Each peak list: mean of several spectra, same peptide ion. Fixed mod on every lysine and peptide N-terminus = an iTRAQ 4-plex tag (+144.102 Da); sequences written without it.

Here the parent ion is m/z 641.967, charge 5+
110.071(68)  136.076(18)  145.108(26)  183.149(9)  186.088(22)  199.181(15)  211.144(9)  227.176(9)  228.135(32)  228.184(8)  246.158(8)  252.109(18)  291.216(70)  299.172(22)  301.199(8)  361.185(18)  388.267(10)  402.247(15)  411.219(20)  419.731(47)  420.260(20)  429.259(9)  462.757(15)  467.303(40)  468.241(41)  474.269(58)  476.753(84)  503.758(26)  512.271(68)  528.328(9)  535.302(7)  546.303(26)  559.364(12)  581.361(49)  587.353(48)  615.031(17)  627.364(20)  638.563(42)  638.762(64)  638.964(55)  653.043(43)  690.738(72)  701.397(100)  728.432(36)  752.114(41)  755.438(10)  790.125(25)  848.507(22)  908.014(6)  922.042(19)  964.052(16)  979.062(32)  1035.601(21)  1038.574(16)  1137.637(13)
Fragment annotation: y1 = 291.216, y2 = 420.260, y6++ = 467.303, y8++ = 581.361, y11++ = 848.507, y12++ = 922.042, y12+++ = 615.031, y13++ = 979.062, y13+++ = 653.043, y14++ = 1035.601, y14+++ = 690.738, y15+++ = 728.432, y16+++ = 752.114, y17+++ = 790.125, b2 = 361.185, b3 = 474.269, b4 = 587.353, b5 = 701.397, b6++ = 419.731, b7++ = 476.753, b8++ = 512.271, y2-H2O = 402.247, b6-NH3++ = 411.219, b7-NH3++ = 468.241, b8-NH3++ = 503.758, a1 = 246.158, a4 = 559.364, prec-NH3^5 = 638.563, internal-NA = 186.088, internal-LL-CO = 199.181, internal-LL = 227.176, internal-LN = 228.135, internal-NH = 252.109, internal-NAI = 299.172, internal-FKD = 535.302, immonium H = 110.071, tag ion = 145.108, prec-NH3^5 13C = 638.762, prec-NH3^5 13C2 = 638.964
Best match: ESLLNHNAIINFFKDVEAGKIEK (firm)
Modified residues: only the fixed ones
Molecular formula: C135[13C]12H237N35[15N]4O40
Cleavages seen: 15 of 22

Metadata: organism=Plasmodium falciparum. Peptide fragmentation: HCD.